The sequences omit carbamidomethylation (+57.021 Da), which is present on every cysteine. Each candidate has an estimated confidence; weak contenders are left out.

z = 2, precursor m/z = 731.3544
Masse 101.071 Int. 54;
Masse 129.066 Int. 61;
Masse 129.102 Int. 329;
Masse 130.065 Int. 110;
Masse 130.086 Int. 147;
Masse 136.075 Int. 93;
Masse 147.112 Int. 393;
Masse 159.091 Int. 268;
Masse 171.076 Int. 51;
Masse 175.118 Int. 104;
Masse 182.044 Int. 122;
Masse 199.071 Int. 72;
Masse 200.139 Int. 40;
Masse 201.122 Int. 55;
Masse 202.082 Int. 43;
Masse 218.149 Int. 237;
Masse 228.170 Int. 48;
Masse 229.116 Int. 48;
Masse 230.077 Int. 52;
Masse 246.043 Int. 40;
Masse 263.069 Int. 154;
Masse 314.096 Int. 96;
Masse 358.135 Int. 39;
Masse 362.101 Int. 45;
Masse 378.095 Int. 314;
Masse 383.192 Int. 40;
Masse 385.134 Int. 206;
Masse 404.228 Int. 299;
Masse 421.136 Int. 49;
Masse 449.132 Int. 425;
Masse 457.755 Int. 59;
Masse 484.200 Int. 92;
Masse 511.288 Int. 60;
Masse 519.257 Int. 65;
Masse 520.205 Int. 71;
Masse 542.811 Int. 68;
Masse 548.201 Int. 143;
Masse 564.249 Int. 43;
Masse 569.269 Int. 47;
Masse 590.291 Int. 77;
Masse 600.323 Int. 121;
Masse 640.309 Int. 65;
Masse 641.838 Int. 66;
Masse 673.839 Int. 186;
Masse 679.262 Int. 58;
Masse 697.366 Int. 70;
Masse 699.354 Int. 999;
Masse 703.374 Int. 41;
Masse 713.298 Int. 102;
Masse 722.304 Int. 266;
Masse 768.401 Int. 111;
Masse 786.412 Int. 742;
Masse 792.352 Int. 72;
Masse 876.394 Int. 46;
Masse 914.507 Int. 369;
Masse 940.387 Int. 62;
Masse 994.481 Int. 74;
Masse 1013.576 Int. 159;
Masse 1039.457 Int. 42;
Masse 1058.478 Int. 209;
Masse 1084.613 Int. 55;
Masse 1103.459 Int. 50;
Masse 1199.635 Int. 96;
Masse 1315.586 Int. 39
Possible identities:
  DM[Oxidation]DAVKPVADWAK, 99%
Modifications: oxidation on M2; Formula: C64H100N16O21S; Precursor mass error: -1.9 ppm; Bonds covered: 11 of 12; Observed mass: 1460.694 Da; Order taken from the database: P7-V8
Interpreted peaks: 699.354 is precursor-CH4SO²⁺, 786.412 is y7, 449.132 is b4, 147.112 is y1, 914.507 is y8, 129.102 is y1-H2O, 378.095 is b3, 404.228 is y3, 159.091 is immonium W, 218.149 is y2, 1058.478 is b10, 385.134 is b4-CH4SO, 673.839 is y12²⁺, 1013.576 is y9, 263.069 is b2, 130.086 is y1-NH3, 548.201 is b5, 600.323 is y11²⁺, 768.401 is y7-H2O, 314.096 is b3-CH4SO, 1199.635 is y11, 484.200 is b5-CH4SO, 590.291 is y5, 994.481 is b10-CH4SO, 199.071 is b2-CH4SO, 520.205 is a5, 542.811 is y10²⁺, 641.838 is y12-CH4SO²⁺, 519.257 is y4, 640.309 is internal-PVADWA, 457.755 is y8²⁺, 1084.613 is y10, 201.122 is y2-NH3, 421.136 is a4, 228.170 is internal-VK, 569.269 is internal-PVADW, 200.139 is y2-H2O, 383.192 is internal-PVAD, 1315.586 is b12

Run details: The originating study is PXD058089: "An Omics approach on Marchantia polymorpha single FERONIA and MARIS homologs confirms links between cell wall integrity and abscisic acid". The biological material was derived from Marchantia polymorpha. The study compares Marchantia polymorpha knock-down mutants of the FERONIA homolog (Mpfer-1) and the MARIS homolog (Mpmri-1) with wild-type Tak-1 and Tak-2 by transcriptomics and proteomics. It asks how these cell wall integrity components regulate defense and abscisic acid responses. Digestion: trypsin. Recorded with HCD fragmentation (instrument: Q Exactive Plus).